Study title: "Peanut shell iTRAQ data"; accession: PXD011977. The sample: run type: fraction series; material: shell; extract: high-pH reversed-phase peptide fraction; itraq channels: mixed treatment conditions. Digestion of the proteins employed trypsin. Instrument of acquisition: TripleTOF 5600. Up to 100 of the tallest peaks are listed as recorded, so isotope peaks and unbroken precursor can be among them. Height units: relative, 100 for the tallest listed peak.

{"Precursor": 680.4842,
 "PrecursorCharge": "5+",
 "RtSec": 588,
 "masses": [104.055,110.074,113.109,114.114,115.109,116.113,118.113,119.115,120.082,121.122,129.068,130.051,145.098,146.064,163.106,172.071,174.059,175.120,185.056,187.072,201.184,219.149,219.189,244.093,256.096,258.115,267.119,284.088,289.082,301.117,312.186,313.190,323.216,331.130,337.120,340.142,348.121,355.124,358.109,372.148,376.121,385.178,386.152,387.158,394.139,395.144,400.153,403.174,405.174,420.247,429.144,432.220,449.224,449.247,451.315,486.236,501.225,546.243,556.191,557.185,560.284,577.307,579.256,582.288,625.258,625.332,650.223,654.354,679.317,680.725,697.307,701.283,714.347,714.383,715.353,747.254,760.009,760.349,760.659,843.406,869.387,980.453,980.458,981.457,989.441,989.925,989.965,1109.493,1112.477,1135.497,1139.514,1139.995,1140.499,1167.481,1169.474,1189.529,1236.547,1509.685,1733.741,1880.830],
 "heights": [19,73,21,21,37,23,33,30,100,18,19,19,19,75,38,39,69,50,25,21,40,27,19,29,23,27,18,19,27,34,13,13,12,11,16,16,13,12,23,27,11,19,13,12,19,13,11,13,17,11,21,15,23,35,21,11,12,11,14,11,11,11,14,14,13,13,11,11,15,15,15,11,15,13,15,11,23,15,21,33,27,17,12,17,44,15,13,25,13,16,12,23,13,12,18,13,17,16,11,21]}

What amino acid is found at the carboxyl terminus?
R, that is, arginine.

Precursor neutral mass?
3397.385 Da, calculated as (m/z − 1.00728) × 5.

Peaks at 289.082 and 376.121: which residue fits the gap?
With a residue mass of 87.032, serine (S) matches the gap of 87.039.

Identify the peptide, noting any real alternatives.
[Acetyl]-MDSAGNEQFVGGGEPFSHREDEHEHQHHR 99%

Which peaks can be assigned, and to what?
{"104.055": "immonium M", "110.074": "immonium H", "113.109": "reporter", "114.114": "reporter", "115.109": "reporter", "116.113": "reporter", "118.113": "reporter", "119.115": "reporter", "121.122": "reporter", "146.064": "a1", "172.071": "int(GGG)", "174.059": "b1", "175.120": "y1", "244.093": "int(GGE)", "289.082": "b2", "301.117": "int(GNE)", "348.121": "a3", "358.109": "b3-18", "376.121": "b3", "429.144": "b4-18", "546.243": "y8-18^2", "577.307": "y4", "714.347": "y5", "747.254": "b7", "760.009": "y19^3", "760.349": "y19^3 isotope", "843.406": "y6", "980.453": "y15-18^2", "980.458": "y7", "989.441": "y15^2", "1109.493": "y8", "1139.514": "y19^2", "1509.685": "y11", "1733.741": "y13", "1880.830": "y14"}

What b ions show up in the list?
b1, b2, b3 and b7.